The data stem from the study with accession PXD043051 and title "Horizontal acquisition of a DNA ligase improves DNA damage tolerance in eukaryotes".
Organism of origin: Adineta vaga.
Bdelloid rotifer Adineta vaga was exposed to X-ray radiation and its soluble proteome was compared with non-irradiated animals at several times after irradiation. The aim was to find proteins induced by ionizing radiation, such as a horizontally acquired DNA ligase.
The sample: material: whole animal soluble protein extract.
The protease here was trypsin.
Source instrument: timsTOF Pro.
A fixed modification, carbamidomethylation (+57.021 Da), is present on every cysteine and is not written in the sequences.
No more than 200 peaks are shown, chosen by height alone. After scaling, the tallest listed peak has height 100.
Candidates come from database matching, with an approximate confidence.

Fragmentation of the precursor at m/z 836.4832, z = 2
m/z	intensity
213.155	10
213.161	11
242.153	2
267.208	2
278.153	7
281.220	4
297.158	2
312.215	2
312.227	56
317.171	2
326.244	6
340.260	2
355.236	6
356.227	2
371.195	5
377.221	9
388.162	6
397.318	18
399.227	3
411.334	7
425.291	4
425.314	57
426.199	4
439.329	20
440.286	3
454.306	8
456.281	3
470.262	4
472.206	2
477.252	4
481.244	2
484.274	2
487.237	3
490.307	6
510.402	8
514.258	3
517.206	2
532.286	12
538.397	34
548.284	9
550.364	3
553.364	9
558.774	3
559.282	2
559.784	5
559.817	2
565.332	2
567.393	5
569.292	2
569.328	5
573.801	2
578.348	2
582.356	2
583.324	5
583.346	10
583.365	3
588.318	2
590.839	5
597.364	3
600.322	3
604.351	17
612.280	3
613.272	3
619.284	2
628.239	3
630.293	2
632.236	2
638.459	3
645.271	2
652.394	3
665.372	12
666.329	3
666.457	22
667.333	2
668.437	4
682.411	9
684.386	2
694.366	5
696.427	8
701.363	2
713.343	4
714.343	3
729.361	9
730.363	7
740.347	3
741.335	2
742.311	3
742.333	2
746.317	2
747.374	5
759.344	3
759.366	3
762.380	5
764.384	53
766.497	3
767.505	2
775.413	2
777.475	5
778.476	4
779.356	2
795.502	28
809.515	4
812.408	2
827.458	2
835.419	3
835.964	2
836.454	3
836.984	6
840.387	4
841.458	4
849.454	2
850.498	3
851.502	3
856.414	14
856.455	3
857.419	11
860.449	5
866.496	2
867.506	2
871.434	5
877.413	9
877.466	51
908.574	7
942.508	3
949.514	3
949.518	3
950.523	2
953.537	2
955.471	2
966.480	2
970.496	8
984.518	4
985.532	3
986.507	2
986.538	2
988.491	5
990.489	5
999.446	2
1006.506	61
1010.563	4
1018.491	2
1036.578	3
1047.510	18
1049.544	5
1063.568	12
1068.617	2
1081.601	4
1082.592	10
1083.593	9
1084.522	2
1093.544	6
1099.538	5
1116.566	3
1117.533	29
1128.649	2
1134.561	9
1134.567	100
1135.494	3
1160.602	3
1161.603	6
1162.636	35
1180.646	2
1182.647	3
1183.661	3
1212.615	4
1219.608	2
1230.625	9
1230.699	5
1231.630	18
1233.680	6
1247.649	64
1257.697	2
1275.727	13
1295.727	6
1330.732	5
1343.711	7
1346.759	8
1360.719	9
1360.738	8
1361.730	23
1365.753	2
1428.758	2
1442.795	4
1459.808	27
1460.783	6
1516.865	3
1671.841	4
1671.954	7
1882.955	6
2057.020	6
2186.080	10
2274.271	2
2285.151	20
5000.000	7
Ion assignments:
278.15: y_2
377.22: y_3
490.31: y_4
604.35: y_5
764.38: y_6
877.47: y_7
1006.51: y_8
1134.57: y_9
1247.65: y_10
1360.74: y_11
1459.81: y_12
213.16: b_2
312.23: b_3
425.31: b_4
538.40: b_5
666.46: b_6
795.50: b_7
908.57: b_8
1068.62: b_9
1182.65: b_10
1295.73: b_11
860.45: y_7-NH3
988.49: y_8-H2O
1116.57: y_9-H2O
1117.53: y_9-NH3
558.77: y_9-H2O++
1230.63: y_10-NH3
1343.71: y_11-NH3
1442.80: y_12-NH3
777.48: b_7-H2O
397.32: a_4
510.40: a_5
638.46: a_6
767.51: a_7
1671.95: parent
326.24: int. VLL
355.24: int. LLQ
371.20: int. LQE
388.16: int. ICN
454.31: int. VLLQ
484.27: int. LLQE
487.24: int. CNLV
517.21: int. EICN
778.48: b_7-H2O 13C
1183.66: b_10 13C
Assignment: IVVLLQEICNLVMK (99%)
Matched intensity: 52%
Backbone bonds with an ion: 11 of 13
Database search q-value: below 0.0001
Measured neutral mass: 1670.952 Da
Residues whose order the peaks leave open: I1-V2, M13-K14
Apparently also in the isolation window: GRPSPAQALANVIALGLDDVAACVK (3+, m/z 836.12): y_4 477.25, y_5 548.28, b_7 694.37, y_7 762.38, y_8 877.41, b_10 949.52, y_9 990.49, y_10 1047.51, b_11 1063.57, y_11 1160.60, b_12 1162.64, y_12 1231.63, b_13 1275.73, b_14 1346.76, b_16 1516.87